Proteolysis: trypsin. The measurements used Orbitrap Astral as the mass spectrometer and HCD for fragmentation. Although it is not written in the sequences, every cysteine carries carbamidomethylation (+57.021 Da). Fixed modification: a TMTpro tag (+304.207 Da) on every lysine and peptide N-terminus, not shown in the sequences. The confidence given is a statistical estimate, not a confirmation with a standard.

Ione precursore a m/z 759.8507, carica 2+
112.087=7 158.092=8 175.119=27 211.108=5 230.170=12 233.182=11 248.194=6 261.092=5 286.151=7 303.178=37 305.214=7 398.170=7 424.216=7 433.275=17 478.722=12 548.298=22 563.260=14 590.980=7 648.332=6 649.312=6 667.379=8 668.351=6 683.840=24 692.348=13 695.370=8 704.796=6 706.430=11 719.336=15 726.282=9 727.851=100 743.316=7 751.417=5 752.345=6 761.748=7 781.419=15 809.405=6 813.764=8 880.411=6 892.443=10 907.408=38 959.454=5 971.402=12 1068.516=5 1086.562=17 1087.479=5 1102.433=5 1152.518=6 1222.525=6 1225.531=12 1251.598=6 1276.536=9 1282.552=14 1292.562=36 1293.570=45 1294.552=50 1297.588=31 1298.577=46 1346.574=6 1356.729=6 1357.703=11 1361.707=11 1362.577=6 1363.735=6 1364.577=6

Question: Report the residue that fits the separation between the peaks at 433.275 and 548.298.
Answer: Observed difference: 115.023. Matching residue: aspartate (D). Residue mass: 115.027.

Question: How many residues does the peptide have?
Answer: The peptide has 9 residues.

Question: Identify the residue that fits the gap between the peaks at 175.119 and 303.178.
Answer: The spacing comes out at 128.059. That corresponds to glutamine (Q), residue mass 128.059.

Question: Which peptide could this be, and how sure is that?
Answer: QDFNM[+15.9949]MEQR 98%

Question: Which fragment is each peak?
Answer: 112.087: R-NH3 immonium | 158.092: y1-NH3 | 175.119: y1 | 286.151: y2-NH3 | 303.178: y2 | 305.214: whole tag | 433.275: b1 | 548.298: b2 | 563.260: y4 | 667.379: a3 | 695.370: b3 | 727.851: precursor-CH4SO^2 | 781.419: a4 | 809.405: b4 | 892.443: b5-CH4SO | 907.408: y7-CH4SO | 971.402: y7 | 1087.479: b6

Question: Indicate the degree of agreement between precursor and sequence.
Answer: The error is -3.9 ppm, given a calculated m/z of 759.8536.

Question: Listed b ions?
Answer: b1, b2, b3, b4 and b6.